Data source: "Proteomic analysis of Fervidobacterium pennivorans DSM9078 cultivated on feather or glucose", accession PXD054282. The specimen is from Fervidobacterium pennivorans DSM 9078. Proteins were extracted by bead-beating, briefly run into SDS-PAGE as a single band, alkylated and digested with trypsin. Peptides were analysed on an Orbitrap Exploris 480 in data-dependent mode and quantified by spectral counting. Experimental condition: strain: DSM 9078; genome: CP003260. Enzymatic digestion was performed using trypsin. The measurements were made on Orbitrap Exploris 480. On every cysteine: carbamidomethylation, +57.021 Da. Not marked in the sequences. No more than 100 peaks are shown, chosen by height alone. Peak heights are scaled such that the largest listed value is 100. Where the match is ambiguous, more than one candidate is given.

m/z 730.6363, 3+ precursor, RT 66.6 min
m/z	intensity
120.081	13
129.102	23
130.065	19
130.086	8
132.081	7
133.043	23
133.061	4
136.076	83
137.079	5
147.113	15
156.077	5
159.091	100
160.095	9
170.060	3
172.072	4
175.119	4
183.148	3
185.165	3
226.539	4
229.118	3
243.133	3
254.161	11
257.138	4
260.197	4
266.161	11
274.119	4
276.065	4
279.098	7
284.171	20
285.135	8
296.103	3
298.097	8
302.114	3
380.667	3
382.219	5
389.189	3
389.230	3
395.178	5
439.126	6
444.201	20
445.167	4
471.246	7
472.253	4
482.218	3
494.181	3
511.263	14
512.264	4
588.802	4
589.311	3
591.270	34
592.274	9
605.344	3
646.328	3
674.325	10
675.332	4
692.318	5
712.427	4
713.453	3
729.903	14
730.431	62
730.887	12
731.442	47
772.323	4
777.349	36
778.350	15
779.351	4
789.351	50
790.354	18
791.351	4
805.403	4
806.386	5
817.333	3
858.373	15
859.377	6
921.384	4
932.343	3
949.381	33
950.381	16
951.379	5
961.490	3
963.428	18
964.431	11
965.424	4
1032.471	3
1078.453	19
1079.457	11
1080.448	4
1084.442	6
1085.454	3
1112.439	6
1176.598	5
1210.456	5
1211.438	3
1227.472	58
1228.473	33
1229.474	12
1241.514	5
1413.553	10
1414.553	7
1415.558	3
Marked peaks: imm F = 120.08; y1-H2O = 129.10; y1-NH3 = 130.09; imm C(cam) = 133.04; imm Y = 136.08; imm Y 13C = 137.08; y1 = 147.11; imm W = 159.09; imm W 13C = 160.10; b2 = 254.16; y2-H2O = 266.16; DW-CO internal = 274.12; DC internal = 276.07; YD internal = 279.10; y2 = 284.17; CH internal = 298.10; DW internal = 302.11; y5-NH3++ = 380.67; b3 = 382.22; b6++ = 395.18; YDC internal = 439.13; y3 = 444.20; FCH internal = 445.17; y6++ = 482.22; WFC internal = 494.18; b4 = 511.26; b4 13C = 512.26; y4 = 591.27; y4 13C = 592.27; a5 = 646.33; b5 = 674.33; b5 13C = 675.33; b6-NH3 = 772.32; y5 = 777.35; y5 13C = 778.35; y5 13C2 = 779.35; b6 = 789.35; b6 13C = 790.35; b6 13C2 = 791.35; a7 = 921.38; b7 = 949.38; b7 13C = 950.38; b7 13C2 = 951.38; y6 = 963.43; y6 13C = 964.43; y7 = 1078.45; y7 13C = 1079.46; b8 = 1112.44; b9-NH3 = 1210.46; b9 = 1227.47; b9 13C = 1228.47; b9 13C2 = 1229.47; y8 = 1241.51; b10 = 1413.55; b10 13C = 1414.55; b10 13C2 = 1415.56
Peptide call: RPQEYDCYDWWFCHK
Posterior probability: 99%
Theoretical neutral mass: 2188.8884 Da | Precursor error: -0.6 ppm | Share of listed intensity explained: 73% | Measured neutral mass: 2188.887 Da | Order not fixed by the main ion series: R1-P2